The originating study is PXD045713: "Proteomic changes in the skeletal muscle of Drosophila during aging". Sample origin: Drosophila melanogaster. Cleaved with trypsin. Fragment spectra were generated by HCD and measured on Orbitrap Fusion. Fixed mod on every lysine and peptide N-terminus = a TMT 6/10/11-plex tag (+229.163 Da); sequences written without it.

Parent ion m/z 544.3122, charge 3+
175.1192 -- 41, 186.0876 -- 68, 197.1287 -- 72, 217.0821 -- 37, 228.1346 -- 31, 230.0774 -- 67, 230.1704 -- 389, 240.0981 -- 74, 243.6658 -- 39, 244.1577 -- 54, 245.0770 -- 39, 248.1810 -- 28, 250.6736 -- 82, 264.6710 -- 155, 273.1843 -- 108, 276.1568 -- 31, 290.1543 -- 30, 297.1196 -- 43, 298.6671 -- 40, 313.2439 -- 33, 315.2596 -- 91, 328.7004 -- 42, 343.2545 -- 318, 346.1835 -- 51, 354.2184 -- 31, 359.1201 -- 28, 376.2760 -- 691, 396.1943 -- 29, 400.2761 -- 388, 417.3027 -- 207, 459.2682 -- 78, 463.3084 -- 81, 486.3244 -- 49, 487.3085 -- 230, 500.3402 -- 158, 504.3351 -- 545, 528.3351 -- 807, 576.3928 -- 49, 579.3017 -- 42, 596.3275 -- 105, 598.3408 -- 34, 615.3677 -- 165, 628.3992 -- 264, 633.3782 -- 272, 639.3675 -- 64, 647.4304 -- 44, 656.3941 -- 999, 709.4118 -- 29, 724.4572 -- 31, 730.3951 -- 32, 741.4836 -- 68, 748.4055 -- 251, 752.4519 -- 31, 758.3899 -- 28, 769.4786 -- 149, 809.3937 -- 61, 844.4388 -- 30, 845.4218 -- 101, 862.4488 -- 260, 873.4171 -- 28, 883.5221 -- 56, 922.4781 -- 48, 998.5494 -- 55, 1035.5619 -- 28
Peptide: IGQQLNDEQK
Match confidence: 99%
Molecular formula: C64[13C]8H121N17[15N]2O23
Matched intensity: 79%
Backbone bonds with an ion: 9 of 9
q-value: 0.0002
Source protein: Leucine-rich PPR motif-containing protein, mitochondrial (bsf, Q9VJ86)
Taxon: Drosophila melanogaster
Neutral mass: 1629.915 Da
Order not shown by the fragments: none
Interpreted peaks: 656.3941 [b(4)] | 528.3351 [b(3)] | 376.2760 [y(1)] | 504.3351 [y(2)] | 230.1704 [tag ion] | 400.2761 [b(2)] | 343.2545 [b(1)] | 633.3782 [y(3)] | 628.3992 [a(4)] | 862.4488 [y(5)] | 748.4055 [y(4)] | 487.3085 [y(2)-NH3] | 615.3677 [y(3)-H2O] | 500.3402 [a(3)] | 769.4786 [b(5)] | 845.4218 [y(5)-NH3] | 315.2596 [a(1)] | 741.4836 [a(5)] | 186.0876 [int. GQ] | 230.0774 [int. ND] | 639.3675 [b(4)-NH3] | 883.5221 [b(6)] | 998.5494 [b(7)] | 244.1577 [y(2)-NH3^2] | 486.3244 [y(2)-H2O] | 245.0770 [int. DE] | 217.0821 [int. DE-CO] | 730.3951 [y(4)-H2O] | 752.4519 [b(5)-NH3] | 228.1346 [int. LN] | 844.4388 [y(5)-H2O] | 359.1201 [int. NDE]